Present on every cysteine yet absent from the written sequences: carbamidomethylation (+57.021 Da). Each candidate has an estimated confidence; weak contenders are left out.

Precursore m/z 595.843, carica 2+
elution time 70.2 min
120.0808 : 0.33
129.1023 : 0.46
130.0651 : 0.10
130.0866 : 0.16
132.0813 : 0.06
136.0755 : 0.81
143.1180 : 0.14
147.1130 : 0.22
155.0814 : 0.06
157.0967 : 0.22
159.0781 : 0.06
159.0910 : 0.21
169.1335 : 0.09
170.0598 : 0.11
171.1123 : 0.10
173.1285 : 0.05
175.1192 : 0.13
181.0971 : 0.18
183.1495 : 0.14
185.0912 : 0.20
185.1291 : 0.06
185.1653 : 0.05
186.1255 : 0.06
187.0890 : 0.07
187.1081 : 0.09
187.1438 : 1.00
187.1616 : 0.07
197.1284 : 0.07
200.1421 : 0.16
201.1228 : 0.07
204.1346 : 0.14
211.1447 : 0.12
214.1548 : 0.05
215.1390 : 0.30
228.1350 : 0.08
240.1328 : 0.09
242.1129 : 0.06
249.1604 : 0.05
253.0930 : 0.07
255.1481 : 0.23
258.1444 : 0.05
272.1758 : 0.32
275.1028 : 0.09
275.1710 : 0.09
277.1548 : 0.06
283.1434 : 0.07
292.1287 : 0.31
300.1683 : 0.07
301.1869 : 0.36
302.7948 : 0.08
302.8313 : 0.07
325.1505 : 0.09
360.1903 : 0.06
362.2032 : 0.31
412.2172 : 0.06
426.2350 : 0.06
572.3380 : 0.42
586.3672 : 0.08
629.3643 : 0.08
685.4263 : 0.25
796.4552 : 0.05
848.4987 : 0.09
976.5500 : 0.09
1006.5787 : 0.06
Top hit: TLYQLPISQK
Match probability: 0.99
Monoisotopic mass: 1189.6707 Da
Intensity explained: 44%
Bonds covered: 6 of 9
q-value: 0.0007
Protein: Galactokinase (galK, B4F0A6)
Protein positions: 144-153
Observed mass: 1189.671 Da
Residues the ladder does not order: T1-L2, Y3-Q4, P6-I7
Assignments:
- a2, 187.1438
- imm Y, 136.0755
- y1-H2O, 129.1023
- y5, 572.3380
- y3, 362.2032
- b2, 215.1390
- y6, 685.4263
- y1, 147.1130
- y1-NH3, 130.0866
- y8, 976.5500
- y2, 275.1710
- b2-H2O, 197.1284
- int(PISQ), 426.2350
- b3-H2O, 360.1903
- y7-NH3, 796.4552
- y2-NH3, 258.1444

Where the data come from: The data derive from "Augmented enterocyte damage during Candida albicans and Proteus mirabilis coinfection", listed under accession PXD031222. The study's record names Candida albicans and Proteus mirabilis HI4320. Conditions of this sample: strain: HI4320; medium: KBM cell culture medium; treatment: none (unconditioned medium); time: 5 h. Protease used: trypsin. MS instrument: Q Exactive HF.